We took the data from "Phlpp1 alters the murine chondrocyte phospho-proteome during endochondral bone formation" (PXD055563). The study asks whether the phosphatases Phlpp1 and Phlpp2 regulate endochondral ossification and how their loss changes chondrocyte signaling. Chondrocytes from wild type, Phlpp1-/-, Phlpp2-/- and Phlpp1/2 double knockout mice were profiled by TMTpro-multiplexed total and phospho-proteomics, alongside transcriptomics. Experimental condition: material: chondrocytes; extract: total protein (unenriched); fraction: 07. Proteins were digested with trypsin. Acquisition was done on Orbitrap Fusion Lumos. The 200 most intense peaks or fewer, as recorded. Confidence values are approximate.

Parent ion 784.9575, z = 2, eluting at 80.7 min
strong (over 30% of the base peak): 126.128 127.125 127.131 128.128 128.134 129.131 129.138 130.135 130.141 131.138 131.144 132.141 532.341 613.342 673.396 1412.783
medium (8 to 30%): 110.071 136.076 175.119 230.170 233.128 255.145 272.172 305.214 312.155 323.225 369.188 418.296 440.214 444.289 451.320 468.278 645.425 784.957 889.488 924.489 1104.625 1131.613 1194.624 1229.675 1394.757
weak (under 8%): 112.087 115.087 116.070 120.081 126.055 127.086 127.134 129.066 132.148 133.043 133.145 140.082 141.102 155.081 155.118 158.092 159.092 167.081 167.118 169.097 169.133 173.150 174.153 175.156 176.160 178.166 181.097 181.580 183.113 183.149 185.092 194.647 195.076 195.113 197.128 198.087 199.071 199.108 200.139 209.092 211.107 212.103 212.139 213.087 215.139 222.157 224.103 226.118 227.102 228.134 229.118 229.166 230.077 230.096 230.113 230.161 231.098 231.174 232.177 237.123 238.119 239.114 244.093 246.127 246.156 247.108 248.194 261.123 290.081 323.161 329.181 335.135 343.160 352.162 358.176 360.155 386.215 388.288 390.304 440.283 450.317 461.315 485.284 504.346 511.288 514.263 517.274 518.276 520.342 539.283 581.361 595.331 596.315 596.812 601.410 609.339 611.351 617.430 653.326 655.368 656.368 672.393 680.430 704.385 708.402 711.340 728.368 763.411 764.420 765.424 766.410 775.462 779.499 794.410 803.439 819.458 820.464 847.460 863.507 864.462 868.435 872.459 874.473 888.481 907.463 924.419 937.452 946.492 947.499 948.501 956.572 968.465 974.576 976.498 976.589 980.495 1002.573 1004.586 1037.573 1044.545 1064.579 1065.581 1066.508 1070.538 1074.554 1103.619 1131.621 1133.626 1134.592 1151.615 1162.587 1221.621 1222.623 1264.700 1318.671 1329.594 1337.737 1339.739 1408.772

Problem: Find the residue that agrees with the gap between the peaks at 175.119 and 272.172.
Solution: Delta = 97.053; match: proline (P) (residue mass 97.053).

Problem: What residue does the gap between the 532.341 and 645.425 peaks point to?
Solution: The distance between the peaks is 113.084, which fits the residue mass of leucine or isoleucine (L/I), 113.084.

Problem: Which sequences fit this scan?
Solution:
1. [+304.2071]-LNIPVN[+0.9840]QVNPR - 99%

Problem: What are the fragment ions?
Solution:
112.087  immonium R-NH3
126.128  tag reporter
127.125  tag reporter
127.131  tag reporter
127.134  tag reporter
128.128  tag reporter
128.134  tag reporter
129.131  tag reporter
129.138  tag reporter
130.135  tag reporter
130.141  tag reporter
131.138  tag reporter
131.144  tag reporter
132.141  tag reporter
132.148  tag reporter
133.145  tag reporter
158.092  y1-NH3+
175.119  y1+
255.145  y2-NH3+
272.172  y2+
305.214  intact tag
312.155  internal PVN[+0.9840]
343.160  internal VN[+0.9840]Q
369.188  y3-NH3+
386.215  y3+
390.304  a1+
418.296  b1+
440.214  internal PVN[+0.9840]Q
485.284  y4+
504.346  a2+
532.341  b2+
539.283  internal PVN[+0.9840]QV
596.315  y5-NH3+
613.342  y5+
617.430  a3+
645.425  b3+
653.326  internal PVN[+0.9840]QVN
711.340  y6-NH3+
728.368  y6+
784.957  parent++
907.463  y8-NH3+
924.489  y8+
956.572  b6+
1037.573  y9+
1134.592  y10-NH3+
1151.615  y10+

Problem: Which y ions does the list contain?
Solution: y1, y2, y3, y4, y5, y6, y8, y9 and y10.

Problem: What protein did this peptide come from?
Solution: Sodium/potassium-transporting ATPase subunit alpha-1 (Atp1a1, Q8VDN2), residues 648 to 658.